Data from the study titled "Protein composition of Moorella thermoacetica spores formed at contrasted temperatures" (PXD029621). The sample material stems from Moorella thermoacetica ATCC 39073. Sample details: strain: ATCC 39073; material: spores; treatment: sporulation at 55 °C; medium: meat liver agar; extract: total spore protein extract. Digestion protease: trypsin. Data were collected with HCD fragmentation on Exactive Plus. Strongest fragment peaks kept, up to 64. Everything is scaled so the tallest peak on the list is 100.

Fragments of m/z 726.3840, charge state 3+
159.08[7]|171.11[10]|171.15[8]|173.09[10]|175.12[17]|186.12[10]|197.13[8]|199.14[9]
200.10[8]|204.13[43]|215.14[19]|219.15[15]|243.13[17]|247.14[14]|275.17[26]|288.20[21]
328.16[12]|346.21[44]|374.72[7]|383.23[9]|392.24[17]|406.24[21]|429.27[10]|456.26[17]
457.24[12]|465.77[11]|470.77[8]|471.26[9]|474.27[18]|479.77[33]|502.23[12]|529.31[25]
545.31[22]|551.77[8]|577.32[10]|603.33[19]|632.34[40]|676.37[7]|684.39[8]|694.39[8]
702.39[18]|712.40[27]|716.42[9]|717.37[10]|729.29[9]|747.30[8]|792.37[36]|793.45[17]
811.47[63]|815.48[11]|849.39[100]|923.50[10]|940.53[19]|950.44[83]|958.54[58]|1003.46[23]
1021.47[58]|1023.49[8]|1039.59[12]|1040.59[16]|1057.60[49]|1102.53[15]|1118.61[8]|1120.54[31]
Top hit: ELLKNNVFVVATGC[Carbamidomethyl]SAQAAGK
Probability correct: 99%
Chemical formula: C94H157N27O30S
Error: -0.4 ppm
Explained intensity: 83%
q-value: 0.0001
Precursor neutral mass: 2176.130 Da
Marked peaks:
- y9, 849.39
- y10, 950.44
- b7, 811.47
- b8, 958.54
- y11, 1021.47
- b9, 1057.60
- y4, 346.21
- y2, 204.13
- y7, 632.34
- y8, 792.37
- b8 2+, 479.77
- y12, 1120.54
- b6, 712.40
- y3, 275.17
- b9 2+, 529.31
- y11-H2O, 1003.46
- y6, 545.31
- b7 2+, 406.24
- a2, 215.14
- b8-H2O, 940.53
- y5, 474.27
- b7-H2O, 793.45
- int(KNNV), 456.26
- b2, 243.13
- b9-NH3, 1040.59
- y12-H2O, 1102.53
- int(VF-CO), 219.15
- int(VF), 247.14
- y5-NH3, 457.24
- int(NNV), 328.16
- y11-H2O 2+, 502.23
- b9-H2O, 1039.59
- int(VA), 171.11
- int(AT), 173.09
- y2-H2O, 186.12
- int(VV), 199.14
- b8-NH3 2+, 471.26
- b6-H2O, 694.39
- int(VV-CO), 171.15
- b8-H2O 2+, 470.77
- y12-H2O 2+, 551.77
- int(AQ), 200.10
- b13-H2O 2+, 684.39
- int(TG), 159.08